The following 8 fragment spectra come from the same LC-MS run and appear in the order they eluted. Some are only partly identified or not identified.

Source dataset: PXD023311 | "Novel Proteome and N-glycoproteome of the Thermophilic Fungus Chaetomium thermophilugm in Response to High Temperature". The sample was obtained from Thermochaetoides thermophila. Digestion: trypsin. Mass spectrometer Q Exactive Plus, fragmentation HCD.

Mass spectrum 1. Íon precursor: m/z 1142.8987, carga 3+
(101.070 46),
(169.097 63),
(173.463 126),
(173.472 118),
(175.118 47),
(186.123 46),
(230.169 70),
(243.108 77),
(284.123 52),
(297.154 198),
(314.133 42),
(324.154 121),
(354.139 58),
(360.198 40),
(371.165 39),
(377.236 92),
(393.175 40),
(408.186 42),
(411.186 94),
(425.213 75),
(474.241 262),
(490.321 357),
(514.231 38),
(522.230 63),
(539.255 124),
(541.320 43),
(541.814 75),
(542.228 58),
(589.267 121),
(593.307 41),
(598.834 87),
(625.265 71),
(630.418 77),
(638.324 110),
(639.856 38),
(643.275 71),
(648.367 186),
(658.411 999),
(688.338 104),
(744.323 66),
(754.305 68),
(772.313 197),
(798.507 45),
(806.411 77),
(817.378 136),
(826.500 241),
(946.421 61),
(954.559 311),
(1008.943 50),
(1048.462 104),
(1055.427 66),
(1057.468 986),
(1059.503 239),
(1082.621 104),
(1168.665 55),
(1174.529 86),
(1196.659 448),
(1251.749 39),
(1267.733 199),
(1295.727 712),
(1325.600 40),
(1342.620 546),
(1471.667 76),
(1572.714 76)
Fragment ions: y1+ +R (175.118), y3+ +AN (360.198), y4+ +N (474.241), y5+ +D (589.267), y6+ +V (688.338), y7+ +E (817.378), y8+ +E (946.421), y9+ +L (1059.503), y10+ +D (1174.529), y12+ +PA (1342.620), y13+ +E (1471.667), y14+ +T (1572.714), b1+ +[TMT6plex]-F (377.236), b2+ +L (490.321), b4+ +PA (658.411), b6+ +PA (826.500), b7+ +Q (954.559), b8+ +Q (1082.621), b9+ +N (1196.659), b10+ +V (1295.727), y12-NH3+ (1325.600), a4+ (630.418), a6+ (798.507), a9+ (1168.665), a10+ (1267.733), int. PA (169.097), int. QN (243.108), int. PAD (284.123), int. PAQ (297.154), int. PES (314.133), int. PPE (324.154), int. QQN (371.165), int. PPES (411.186), int. PAQQ (425.213), int. PAQQN (539.255), int. PAPAQQ (593.307), int. PAQQNV (638.324), Q immonium (101.070), intact tag (230.169)
Ranked matches:
1) [TMT6plex]-FLPAPAQQNVPPESM[Oxidation]TEPADLEEVDNANR with an M+2 precursor (prob. 85%)
Modified residues: a TMT 6/10/11-plex tag on the N-terminus and oxidation on M15
Chemical formula: C144[13C]4H231N38[15N]O52S
Explained intensity: 70%
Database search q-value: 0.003
Protein's organism: Chaetomium thermophilum

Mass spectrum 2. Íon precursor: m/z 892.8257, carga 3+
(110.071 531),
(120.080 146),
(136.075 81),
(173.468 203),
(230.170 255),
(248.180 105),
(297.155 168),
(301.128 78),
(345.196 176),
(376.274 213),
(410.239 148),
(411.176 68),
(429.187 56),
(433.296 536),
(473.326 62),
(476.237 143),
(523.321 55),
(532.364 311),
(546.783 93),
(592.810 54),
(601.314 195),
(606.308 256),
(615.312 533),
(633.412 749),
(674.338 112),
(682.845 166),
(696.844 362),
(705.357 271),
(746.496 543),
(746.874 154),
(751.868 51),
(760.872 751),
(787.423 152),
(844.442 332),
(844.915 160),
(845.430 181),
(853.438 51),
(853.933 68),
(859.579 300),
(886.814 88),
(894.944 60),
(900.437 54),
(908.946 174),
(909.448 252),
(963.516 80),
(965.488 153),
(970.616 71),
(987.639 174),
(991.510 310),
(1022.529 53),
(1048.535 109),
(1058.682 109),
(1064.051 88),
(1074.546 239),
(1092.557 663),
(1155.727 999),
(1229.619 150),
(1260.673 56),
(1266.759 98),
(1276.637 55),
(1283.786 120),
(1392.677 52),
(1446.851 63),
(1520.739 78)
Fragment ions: y1+ +K[TMT6plex] (376.274), y2+ +G (433.296), y3+ +V (532.364), y4+ +T (633.412), y5+ +I (746.496), y6+ +L (859.579), y7+ +Q (987.639), y8+ +A (1058.682), y9+ +P (1155.727), y10+ +Q (1283.786), y11+ +Y (1446.851), b1+ +[TMT6plex]-D (345.196), b2+ +M (476.237), b4+ +PT (674.338), b5+ +L (787.423), b6+ +G (844.442), b7+ +F (991.510), b8+ +T (1092.557), b9+ +H (1229.619), b9++ (615.312), b10+ +Y (1392.677), b10++ (696.844), b11+ +Q (1520.739), b11++ (760.872), b13++ +PA (844.915), b14++ +Q (908.946), b15++ +L (965.488), y7-NH3+ (970.616), y10-NH3+ (1266.759), b8-H2O+ (1074.546), b9-H2O++ (606.308), b11-H2O++ (751.868), b14-NH3++ (900.437), a7+ (963.516), precursor-NH3+++ (886.814), int. QPA (297.155), int. HY (301.128), int. PAQL (410.239), int. HYQ (429.187), int. PAQLI (523.321), H immonium (110.071), F immonium (120.080), Y immonium (136.075), intact tag (230.170), b14++ 13C (909.448)
Ranked matches:
1) [TMT6plex]-DMPTLGFTHYQPAQLITVGK[TMT6plex] with an M+1 precursor (prob. 99%)
Modified residues: a TMT 6/10/11-plex tag on the N-terminus and a TMT 6/10/11-plex tag on K20
Chemical formula: C117[13C]8H197N27[15N]2O33S
Explained intensity: 84%
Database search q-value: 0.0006
Protein's organism: Chaetomium thermophilum

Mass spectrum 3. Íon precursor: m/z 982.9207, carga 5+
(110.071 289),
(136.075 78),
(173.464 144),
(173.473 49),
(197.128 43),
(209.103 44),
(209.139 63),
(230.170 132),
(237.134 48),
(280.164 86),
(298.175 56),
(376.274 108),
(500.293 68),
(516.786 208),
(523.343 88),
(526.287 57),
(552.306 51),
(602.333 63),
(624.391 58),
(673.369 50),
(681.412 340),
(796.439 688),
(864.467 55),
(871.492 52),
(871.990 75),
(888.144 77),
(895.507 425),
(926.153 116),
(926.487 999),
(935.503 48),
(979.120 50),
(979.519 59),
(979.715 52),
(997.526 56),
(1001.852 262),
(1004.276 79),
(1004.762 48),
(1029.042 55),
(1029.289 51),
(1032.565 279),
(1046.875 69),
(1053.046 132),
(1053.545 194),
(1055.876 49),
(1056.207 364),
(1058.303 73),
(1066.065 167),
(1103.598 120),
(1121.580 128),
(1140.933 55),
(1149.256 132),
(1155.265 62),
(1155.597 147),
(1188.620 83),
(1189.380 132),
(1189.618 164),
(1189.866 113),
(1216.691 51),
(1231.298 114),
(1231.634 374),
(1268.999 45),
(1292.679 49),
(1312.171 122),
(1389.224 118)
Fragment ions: y1+ +K[TMT6plex] (376.274), y2+ +F (523.343), y3+ +T (624.391), y4+ +G (681.412), y5+ +D (796.439), y6+ +V (895.507), y7+ +H (1032.565), y7++ (516.786), y8+ +A (1103.598), y8++ (552.306), y9+ +L (1216.691), y10++ +E (673.369), y14++ (871.492), y17++ +PEY (1066.065), b4+ (602.333), b7++ +IQR (500.293), b17++ (1053.046), b19+++ +EK[TMT6plex] (864.467), b20+++ +A (888.144), b21++ +D (1389.224), b21+++ (926.487), b23+++ +PE (1001.852), b24+++ +Y (1056.207), b26+++ +PV (1121.580), b27+++ +T (1155.265), b29+++ +VE (1231.298), b30+++ +L (1268.999), b31+++ +A (1292.679), int. PV (197.128), int. AH (209.103), int. HV-CO (209.139), int. HV (237.134), int. PVT-H2O (280.164), int. PVT (298.175), int. PVTVE (526.287), H immonium (110.071), Y immonium (136.075), intact tag (230.170), y14++ 13C (871.990), b17++ 13C (1053.545), b27+++ 13C (1155.597), b29+++ 13C (1231.634)
Ranked matches:
1) [TMT6plex]-SGVEIQRPWTITGFTSDEK[TMT6plex]ADPEYPVTVELAHVDGTFK[TMT6plex] with an M+3 precursor (prob. 99%)
Modified residues: a TMT 6/10/11-plex tag on the N-terminus, a TMT 6/10/11-plex tag on K19 and a TMT 6/10/11-plex tag on K38
Chemical formula: C214[13C]12H347N50[15N]3O68
Explained intensity: 79%
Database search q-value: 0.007
Protein's organism: Chaetomium thermophilum

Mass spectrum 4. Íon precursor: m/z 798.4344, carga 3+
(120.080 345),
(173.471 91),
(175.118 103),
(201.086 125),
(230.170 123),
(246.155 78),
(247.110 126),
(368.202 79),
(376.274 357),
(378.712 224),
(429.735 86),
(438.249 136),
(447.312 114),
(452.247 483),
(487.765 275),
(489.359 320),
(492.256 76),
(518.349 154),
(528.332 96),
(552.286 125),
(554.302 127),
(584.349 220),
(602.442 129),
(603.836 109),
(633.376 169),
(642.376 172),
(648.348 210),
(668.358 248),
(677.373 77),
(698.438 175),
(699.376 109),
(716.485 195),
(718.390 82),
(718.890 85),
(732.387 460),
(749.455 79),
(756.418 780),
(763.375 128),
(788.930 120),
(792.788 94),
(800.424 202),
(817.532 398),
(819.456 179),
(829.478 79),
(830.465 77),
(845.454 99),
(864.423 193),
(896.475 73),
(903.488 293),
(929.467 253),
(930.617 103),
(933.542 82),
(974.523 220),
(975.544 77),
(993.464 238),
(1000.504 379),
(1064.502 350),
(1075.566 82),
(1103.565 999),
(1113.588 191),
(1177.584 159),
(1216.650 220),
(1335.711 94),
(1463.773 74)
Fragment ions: y1+ +K[TMT6plex] (376.274), y2+ +A (447.312), y3+ +A (518.349), y4+ +D (633.376), y5+ +W (819.456), b6+ (698.438), b7+ +M (829.478), intact tag (230.170)
Ranked matches:
1) [TMT6plex]-GVIAGAMEDGSLQLWDAAK[TMT6plex] with an M+3 precursor (prob. 90%)
Modified residues: a TMT 6/10/11-plex tag on the N-terminus and a TMT 6/10/11-plex tag on K19
Chemical formula: C100[13C]8H174N24[15N]2O32S
Explained intensity: 11%
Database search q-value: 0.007
Protein's organism: Chaetomium thermophilum

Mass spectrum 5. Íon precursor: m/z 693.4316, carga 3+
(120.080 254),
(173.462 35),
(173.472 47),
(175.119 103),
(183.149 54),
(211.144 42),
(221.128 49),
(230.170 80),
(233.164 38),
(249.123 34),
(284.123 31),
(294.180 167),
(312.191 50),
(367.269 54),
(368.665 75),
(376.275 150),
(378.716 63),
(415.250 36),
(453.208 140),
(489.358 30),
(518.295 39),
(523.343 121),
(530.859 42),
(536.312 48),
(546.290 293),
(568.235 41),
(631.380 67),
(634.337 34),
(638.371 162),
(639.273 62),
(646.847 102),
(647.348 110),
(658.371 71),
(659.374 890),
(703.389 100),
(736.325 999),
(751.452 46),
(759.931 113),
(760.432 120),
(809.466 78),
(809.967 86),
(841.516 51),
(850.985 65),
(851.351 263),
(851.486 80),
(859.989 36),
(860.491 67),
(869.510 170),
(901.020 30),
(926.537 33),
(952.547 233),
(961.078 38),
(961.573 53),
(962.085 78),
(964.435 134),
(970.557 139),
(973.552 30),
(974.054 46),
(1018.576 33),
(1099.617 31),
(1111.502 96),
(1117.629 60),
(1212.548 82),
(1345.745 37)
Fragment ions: y1+ +K[TMT6plex] (376.275), y2++ +K[TMT6plex] (367.269), y5++ +VID (530.859), b7+ (1018.576), b10+ +VID (1345.745), F immonium (120.080), intact tag (230.170)
Ranked matches:
1) [TMT6plex]-ALTFLQN[Deamidated]VIDK[TMT6plex]K[TMT6plex] (prob. 20%)
2) [TMT6plex]-ALTFLQ[Deamidated]NVIDK[TMT6plex]K[TMT6plex] (prob. 5%)
Same sequence; the site is what is uncertain.

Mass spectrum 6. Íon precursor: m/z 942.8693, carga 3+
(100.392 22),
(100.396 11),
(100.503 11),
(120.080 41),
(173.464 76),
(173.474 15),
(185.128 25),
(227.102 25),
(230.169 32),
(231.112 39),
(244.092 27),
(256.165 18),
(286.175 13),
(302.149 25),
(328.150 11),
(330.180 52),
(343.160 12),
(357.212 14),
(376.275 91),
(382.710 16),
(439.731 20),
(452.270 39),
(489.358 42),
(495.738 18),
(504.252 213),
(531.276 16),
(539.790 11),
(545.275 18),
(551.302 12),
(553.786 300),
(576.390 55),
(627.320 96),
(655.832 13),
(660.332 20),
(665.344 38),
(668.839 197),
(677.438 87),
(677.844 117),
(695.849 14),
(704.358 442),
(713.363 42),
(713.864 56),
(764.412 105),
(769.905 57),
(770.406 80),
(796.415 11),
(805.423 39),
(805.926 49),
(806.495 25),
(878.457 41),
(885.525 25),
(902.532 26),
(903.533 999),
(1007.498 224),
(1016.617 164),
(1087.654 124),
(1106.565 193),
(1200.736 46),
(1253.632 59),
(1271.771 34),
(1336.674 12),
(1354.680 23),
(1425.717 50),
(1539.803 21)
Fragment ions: nothing assigned
Ranked matches: no peptide assigned

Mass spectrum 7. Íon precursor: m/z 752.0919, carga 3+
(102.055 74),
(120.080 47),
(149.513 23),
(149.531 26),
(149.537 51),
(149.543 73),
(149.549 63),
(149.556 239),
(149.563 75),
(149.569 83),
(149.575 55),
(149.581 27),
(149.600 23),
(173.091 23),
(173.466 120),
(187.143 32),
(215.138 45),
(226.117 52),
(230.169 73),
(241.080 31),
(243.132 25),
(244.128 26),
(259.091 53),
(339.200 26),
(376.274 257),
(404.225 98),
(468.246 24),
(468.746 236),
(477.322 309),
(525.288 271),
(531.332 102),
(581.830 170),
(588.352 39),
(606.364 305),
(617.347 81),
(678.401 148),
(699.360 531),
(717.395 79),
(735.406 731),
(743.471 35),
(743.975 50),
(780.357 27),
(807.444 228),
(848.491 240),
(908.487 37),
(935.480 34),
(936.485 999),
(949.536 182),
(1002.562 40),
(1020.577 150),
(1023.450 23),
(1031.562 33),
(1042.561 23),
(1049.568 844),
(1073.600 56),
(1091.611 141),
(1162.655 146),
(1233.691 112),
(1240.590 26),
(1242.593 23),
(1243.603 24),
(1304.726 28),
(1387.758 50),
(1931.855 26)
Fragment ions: y1+ +K[TMT6plex] (376.274), y2+ +T (477.322), y3+ +E (606.364), y4+ +E (735.406), y5+ +I (848.491), y6+ +T (949.536), y7+ +A (1020.577), y8+ +A (1091.611), b3+ +[TMT6plex]-TSL (531.332), b4+ +F (678.401), b5+ +E (807.444), b6+ +E (936.485), b7+ +L (1049.568), b8+ +I (1162.655), b9+ +A (1233.691), b10+ +A (1304.726), y3-H2O+ (588.352), y4-H2O+ (717.395), y7-H2O+ (1002.562), y8-H2O+ (1073.600), b7-H2O+ (1031.562), b11-H2O+ (1387.758), a6+ (908.487), int. AT (173.091), int. TI-CO (187.143), int. TI (215.138), int. AAT-H2O (226.117), int. EE-H2O (241.080), int. EL (243.132), int. AAT (244.128), int. EE (259.091), E immonium (102.055), F immonium (120.080), intact tag (230.169)
Ranked matches:
1) [TMT6plex]-TSLFEELIAATIEETK[TMT6plex] with an M+1 precursor (prob. 99%)
Modified residues: a TMT 6/10/11-plex tag on the N-terminus and a TMT 6/10/11-plex tag on K16
Chemical formula: C96[13C]8H171N19[15N]2O33
Explained intensity: 69%
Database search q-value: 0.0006
Protein's organism: Chaetomium thermophilum

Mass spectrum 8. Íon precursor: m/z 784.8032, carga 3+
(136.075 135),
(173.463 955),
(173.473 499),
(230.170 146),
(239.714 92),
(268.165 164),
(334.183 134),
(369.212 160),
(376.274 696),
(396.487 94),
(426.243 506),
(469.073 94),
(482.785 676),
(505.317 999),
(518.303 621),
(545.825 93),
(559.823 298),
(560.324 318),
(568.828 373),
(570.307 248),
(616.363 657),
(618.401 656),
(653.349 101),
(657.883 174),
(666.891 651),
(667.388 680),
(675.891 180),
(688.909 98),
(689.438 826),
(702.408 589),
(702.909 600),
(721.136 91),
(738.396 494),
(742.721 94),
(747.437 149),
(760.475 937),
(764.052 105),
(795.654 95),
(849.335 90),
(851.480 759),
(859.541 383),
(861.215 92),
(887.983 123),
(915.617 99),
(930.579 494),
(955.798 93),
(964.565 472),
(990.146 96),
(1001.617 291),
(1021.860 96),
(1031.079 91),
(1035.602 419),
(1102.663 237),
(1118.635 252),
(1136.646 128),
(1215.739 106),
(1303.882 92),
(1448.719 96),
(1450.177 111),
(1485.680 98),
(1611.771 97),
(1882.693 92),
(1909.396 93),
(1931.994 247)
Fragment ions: y1+ +K[TMT6plex] (376.274), y2+ +E (505.317), y3+ +L (618.401), y4+ +A (689.438), y5+ +A (760.475), y6+ +V (859.541), y7+ +A (930.579), y8+ +A (1001.617), y9+ +T (1102.663), y10+ +L (1215.739), b3+ +[TMT6plex]-NPE (570.307), b5+ +PA (738.396), b6+ +L (851.480), b7+ +L (964.565), b8+ +A (1035.602), b9+ +T (1136.646), b9-H2O+ (1118.635), intact tag (230.170)
Ranked matches:
1) [TMT6plex]-NPEPALLATLTAAVAALEK[TMT6plex] with an M+1 precursor (prob. 99%)
Modified residues: a TMT 6/10/11-plex tag on the N-terminus and a TMT 6/10/11-plex tag on K19
Chemical formula: C101[13C]8H185N23[15N]2O31
Explained intensity: 43%
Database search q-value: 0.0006
Protein's organism: Chaetomium thermophilum